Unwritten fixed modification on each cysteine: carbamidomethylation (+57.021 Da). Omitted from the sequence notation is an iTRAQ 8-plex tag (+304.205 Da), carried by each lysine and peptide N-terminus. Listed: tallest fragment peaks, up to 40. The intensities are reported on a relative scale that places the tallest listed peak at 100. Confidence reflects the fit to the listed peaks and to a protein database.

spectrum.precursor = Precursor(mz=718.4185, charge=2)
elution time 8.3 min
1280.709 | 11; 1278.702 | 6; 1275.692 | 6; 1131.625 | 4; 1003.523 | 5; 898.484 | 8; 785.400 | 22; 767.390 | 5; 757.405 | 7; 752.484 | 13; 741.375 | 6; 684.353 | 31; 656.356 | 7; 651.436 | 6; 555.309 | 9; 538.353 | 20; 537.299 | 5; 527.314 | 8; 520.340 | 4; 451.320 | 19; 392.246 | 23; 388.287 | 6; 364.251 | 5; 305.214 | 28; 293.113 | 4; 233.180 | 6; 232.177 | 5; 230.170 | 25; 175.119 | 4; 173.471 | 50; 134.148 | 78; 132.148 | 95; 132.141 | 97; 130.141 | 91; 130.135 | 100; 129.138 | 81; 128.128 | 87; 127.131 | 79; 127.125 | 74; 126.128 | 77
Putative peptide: SYETLSK
Chance of being right: 99%
Competing matches: n/a
Modifications: only the fixed ones; Calculated monoisotopic mass: 1434.8180 Da; Error: +3.1 ppm; Share of listed intensity explained: 18%; Observed mass: 1434.822 Da; Order not shown by the fragments: none
Marked peaks:
y1 451.320
y2 538.353
y3 651.436
y4 752.484
b1 392.246
b2 555.309
b3 684.353
b4 785.400
b5 898.484
y2-H2O 520.340
b2-H2O 537.299
b4-H2O 767.390
a1 364.251
a2 527.314
a3 656.356
a4 757.405
whole tag 305.214

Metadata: The sample was obtained from Saccharomyces cerevisiae. Digestion was done with trypsin. The experiment used HCD for fragmentation.